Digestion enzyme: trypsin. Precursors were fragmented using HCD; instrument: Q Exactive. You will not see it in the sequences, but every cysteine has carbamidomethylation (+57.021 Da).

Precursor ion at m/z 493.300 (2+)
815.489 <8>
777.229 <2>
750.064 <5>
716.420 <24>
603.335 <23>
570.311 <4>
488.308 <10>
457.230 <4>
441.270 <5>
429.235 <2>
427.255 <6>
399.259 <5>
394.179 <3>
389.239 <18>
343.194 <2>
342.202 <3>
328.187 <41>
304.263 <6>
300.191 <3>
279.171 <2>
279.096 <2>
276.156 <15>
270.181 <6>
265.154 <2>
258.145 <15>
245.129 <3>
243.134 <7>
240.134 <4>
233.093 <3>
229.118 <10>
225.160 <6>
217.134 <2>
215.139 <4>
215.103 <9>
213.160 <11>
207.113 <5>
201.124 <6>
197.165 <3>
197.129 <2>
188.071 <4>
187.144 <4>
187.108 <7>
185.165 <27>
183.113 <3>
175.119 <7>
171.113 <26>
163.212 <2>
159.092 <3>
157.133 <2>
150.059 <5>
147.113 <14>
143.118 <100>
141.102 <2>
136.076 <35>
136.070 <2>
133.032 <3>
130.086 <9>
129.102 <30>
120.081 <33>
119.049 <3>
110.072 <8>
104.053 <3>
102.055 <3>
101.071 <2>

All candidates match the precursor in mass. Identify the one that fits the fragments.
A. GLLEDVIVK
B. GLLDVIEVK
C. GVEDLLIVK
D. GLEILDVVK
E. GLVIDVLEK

(E)

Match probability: 99%
Fragment matches: {"147.113": "y(1)", "276.156": "y(2)", "389.239": "y(3)", "488.308": "y(4)", "603.335": "y(5)", "716.420": "y(6)", "815.489": "y(7)", "171.113": "b(2)", "270.181": "b(3)", "129.102": "y(1)-H2O", "130.086": "y(1)-NH3", "258.145": "y(2)-H2O", "143.118": "a(2)", "185.165": "LV-CO internal", "187.108": "DV-CO internal", "201.124": "ID-CO internal", "213.160": "LV internal", "215.103": "DV internal", "215.139": "LE-CO internal", "229.118": "ID internal", "243.134": "LE internal", "328.187": "VID internal", "342.202": "VLE internal", "427.255": "VIDV internal", "441.270": "LVID internal", "457.230": "DVLE internal", "102.055": "immonium E"}